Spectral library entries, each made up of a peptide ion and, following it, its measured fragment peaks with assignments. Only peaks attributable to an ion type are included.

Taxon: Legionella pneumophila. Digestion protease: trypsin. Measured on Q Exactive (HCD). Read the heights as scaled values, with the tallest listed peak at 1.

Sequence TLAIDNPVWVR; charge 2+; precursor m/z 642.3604
(157.1335, 0.141)(internal LA-CO) (175.1189, 0.103)(y1) (185.1284, 0.083)(internal LA) (187.1441, 1.000)(a2) (215.1389, 0.634)(b2)
(268.1652, 0.024)(b3-H2O) (274.1873, 0.052)(y2) (286.1758, 0.399)(b3) (300.1544, 0.026)(internal AID) (311.1713, 0.032)(internal NPV)
(328.6974, 0.025)(y5++) (426.1978, 0.026)(internal DNPV) (460.2660, 0.080)(y3) (559.3349, 0.030)(y4) (656.3879, 0.337)(y5)
(770.4307, 0.372)(y6) (885.4576, 0.499)(y7) (998.5419, 0.296)(y8) (1069.5787, 0.602)(y9)
Est. probability: 99%

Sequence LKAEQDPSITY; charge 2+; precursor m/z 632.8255
(136.0757, 0.267)(Imm-Y) (167.0816, 0.032)(internal PS-H2O) (182.0812, 0.763)(y1) (185.0921, 0.062)(internal PS) (187.1443, 0.035)(internal IT-CO)
(200.1393, 0.063)(internal KA) (201.0871, 0.033)(internal AE) (215.1389, 0.089)(internal IT) (240.0977, 0.044)(internal EQ-H2O) (242.1862, 0.101)(b2)
(244.0929, 0.038)(internal QD) (258.1084, 0.045)(internal EQ) (265.1181, 0.115)(y2-H2O) (280.1655, 0.059)(internal PSI-H2O) (282.1084, 0.048)(internal DPS-H2O)
(283.1286, 1.000)(y2) (298.1757, 0.060)(internal PSI) (300.1185, 0.030)(internal DPS) (329.1455, 0.040)(internal AEQ) (399.2238, 0.076)(internal PSIT)
(442.2656, 0.041)(b4) (444.1725, 0.059)(internal AEQD) (542.2878, 0.063)(b10++) (562.2862, 0.036)(y5-H2O) (570.3246, 0.058)(b5)
(580.2972, 0.045)(y5) (667.3406, 0.039)(b6-H2O) (685.3516, 0.246)(b6) (851.4259, 0.237)(b8-H2O) (869.4363, 0.321)(b8)
(954.5237, 0.055)(a9) (964.5090, 0.085)(b9-H2O) (982.5204, 0.381)(b9) (1065.5571, 0.056)(b10-H2O) (1083.5677, 0.083)(b10)
Est. probability: 98%